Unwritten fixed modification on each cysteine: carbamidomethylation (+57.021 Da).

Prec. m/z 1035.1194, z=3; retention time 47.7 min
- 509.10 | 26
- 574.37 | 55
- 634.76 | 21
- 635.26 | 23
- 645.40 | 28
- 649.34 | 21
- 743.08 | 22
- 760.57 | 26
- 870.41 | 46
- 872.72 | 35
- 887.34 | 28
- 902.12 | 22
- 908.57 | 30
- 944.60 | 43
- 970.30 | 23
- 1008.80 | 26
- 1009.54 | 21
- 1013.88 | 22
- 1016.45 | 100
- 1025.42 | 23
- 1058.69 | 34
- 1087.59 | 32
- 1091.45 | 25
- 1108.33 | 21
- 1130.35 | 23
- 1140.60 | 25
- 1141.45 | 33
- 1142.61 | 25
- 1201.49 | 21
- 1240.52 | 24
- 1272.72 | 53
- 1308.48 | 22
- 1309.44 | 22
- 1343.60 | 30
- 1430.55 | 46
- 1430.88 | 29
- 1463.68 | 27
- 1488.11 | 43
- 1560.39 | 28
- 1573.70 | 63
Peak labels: 870.41 = y9-NH3, 887.34 = y9, 944.60 = b19²⁺, 1008.80 = b20²⁺, 1016.45 = y10, 1087.59 = y11, 1130.35 = y23²⁺, 1201.49 = b24²⁺, 1272.72 = y13, 1343.60 = y14, 1430.55 = b29²⁺, 1488.11 = y30²⁺, 1573.70 = y16
Best hit: KEADAEAEAEGKADDETAGQAENATGNGEPK
Est. probability: 0.90
Next best: none
Matched intensity: 44% | Backbone bonds with an ion: 11 of 30 | Neutral mass: 3102.336 Da | Order taken from the database: E2-E8, A9-D15, E16-T17, N23-A24, T25-E29, P30-K31

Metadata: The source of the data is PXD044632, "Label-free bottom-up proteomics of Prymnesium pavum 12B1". The sample material stems from Prymnesium parvum. The sample: strain: 12B1; material: lyophilized cell pellet; extract: tryptic peptides (urea/SDS lysate). The digestion used trypsin. Acquired on Orbitrap Fusion with CID. MS2 resolution: low (0.5 m/z tolerance).